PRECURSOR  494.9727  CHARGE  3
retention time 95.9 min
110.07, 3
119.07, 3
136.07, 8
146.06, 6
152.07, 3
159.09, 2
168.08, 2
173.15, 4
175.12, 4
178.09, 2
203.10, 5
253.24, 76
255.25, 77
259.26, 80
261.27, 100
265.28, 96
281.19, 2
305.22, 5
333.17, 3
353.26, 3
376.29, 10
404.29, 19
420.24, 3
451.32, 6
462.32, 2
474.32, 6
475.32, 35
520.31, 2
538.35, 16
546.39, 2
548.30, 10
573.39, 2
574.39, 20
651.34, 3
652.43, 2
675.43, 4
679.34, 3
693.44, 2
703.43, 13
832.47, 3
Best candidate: [+304.2071]-VAVEELSK[+304.2071]
Confidence: confident
Chemical formula: C54[13C]14H117N11[15N]4O20; Intensity explained: 20%; Bonds covered: 7 of 7; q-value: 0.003; Protein: Ribosyldihydronicotinamide dehydrogenase [quinone] (Nqo2, G3IEG3); Organism: Cricetulus griseus; Precursor neutral mass: 1481.896 Da; Residues the ladder does not order: none
Matched peaks: {"b2": 475.32, "b3": 574.39, "b1": 404.29, "y2": 538.35, "b4": 703.43, "a1": 376.29, "y1": 451.32, "a4": 675.43, "b5": 832.47, "a3": 546.39}

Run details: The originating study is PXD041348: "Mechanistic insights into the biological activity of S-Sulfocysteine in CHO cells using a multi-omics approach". organism=Cricetulus griseus. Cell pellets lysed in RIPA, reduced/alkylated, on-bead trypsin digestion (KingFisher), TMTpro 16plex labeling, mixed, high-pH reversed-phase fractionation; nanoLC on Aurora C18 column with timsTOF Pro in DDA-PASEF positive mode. The sample: run type: fraction series; strain: CHO-K1 GS; material: cells; extract: tryptic peptides, high pH reversed-phase fraction; fraction: fraction 2. Proteins were subjected to digestion with trypsin. Mass spectrometer: timsTOF Pro.